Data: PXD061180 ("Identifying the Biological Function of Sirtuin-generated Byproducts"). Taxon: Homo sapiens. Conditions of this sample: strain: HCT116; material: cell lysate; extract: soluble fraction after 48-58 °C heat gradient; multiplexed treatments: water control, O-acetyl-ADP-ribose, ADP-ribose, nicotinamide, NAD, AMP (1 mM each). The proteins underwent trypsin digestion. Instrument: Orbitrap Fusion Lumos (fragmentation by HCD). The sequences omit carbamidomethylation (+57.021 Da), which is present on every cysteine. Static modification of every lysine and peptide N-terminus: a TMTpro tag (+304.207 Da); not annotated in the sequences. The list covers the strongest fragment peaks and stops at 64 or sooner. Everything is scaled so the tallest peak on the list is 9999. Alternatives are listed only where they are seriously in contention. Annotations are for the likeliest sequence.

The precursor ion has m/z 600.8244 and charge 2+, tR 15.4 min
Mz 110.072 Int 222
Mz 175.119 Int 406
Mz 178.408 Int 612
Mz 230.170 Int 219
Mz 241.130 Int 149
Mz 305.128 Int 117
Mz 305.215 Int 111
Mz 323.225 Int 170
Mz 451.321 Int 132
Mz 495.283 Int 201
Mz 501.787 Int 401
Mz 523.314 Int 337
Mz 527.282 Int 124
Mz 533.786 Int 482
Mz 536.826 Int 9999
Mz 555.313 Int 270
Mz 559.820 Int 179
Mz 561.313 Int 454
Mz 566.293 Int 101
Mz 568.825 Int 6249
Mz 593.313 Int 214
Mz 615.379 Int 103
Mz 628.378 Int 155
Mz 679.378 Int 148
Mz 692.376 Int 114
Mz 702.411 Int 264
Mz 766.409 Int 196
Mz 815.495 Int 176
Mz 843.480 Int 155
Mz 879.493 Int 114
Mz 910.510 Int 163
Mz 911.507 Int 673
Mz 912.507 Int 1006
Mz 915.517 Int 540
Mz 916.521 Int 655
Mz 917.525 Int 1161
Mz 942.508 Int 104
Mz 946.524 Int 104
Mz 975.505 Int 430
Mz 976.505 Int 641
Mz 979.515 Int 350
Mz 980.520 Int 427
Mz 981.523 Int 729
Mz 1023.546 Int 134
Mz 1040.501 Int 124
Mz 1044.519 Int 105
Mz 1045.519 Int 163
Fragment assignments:
m/z 175.12: y1
m/z 692.38: y6
m/z 566.29: b3
m/z 679.38: b4
m/z 766.41: b5
m/z 879.49: b6
m/z 305.13: y2-NH3
m/z 628.38: y6-CH4SO
m/z 615.38: b4-CH4SO
m/z 702.41: b5-CH4SO
m/z 815.50: b6-CH4SO
m/z 568.83: precursor-CH4SO(2+)
m/z 305.22: cleaved tag
Top hit: GM[Oxidation]GLSLM[Oxidation]R
Match probability: 90%
Next best: none close
PTMs: oxidation on M2 and oxidation on M7 | Formula: C43[13C]7H90N12[15N]2O15S2 | Theoretical neutral mass: 1199.6327 Da | Precursor error: +1.3 ppm | Explained intensity: 27% | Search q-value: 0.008 | Protein match: Fatty acid synthase (FASN, P49327) | Location: 505-512 | Organism: Homo sapiens | Neutral mass: 1199.634 Da | Stretches of unproven order: G1-M2